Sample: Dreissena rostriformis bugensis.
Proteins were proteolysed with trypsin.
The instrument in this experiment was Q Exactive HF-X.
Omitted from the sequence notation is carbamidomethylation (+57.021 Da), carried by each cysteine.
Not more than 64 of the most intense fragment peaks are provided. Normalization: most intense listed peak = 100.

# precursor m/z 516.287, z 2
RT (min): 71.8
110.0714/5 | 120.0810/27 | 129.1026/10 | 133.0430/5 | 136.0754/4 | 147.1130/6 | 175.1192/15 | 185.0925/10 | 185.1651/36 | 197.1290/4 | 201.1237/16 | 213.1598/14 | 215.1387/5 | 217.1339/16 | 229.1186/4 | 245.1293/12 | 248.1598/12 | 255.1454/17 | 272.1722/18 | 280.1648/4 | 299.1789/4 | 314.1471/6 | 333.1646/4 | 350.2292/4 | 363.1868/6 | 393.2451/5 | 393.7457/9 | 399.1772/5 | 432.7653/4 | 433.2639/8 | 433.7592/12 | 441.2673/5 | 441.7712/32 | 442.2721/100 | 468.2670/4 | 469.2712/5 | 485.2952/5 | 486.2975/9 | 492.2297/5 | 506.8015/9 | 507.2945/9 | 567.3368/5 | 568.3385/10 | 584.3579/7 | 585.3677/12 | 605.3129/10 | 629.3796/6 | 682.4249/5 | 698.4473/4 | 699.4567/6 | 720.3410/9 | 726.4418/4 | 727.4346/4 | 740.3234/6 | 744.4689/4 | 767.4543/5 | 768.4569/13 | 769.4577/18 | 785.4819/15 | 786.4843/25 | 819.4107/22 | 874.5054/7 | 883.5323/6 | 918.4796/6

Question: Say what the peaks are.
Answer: y1 +K at 147.1130 | y2 +T at 248.1598 | y3 +D at 363.1868 | y4 +E at 492.2297 | y5 +L at 605.3129 | y6 +D at 720.3410 | y7 +V at 819.4107 | y8 +V at 918.4796 | b2 +IV at 213.1598 | y1-18 at 129.1026 | a2 at 185.1651

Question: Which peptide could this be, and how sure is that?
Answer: IVVDLEDTK
Conf.: 0.90

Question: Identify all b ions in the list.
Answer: b2.

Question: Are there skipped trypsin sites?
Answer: It has none.

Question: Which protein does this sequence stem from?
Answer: 15-oxoprostaglandin 13-reductase (DPMN_053644, A0A9D4CP60, Dreissena polymorpha), residues 340 to 348.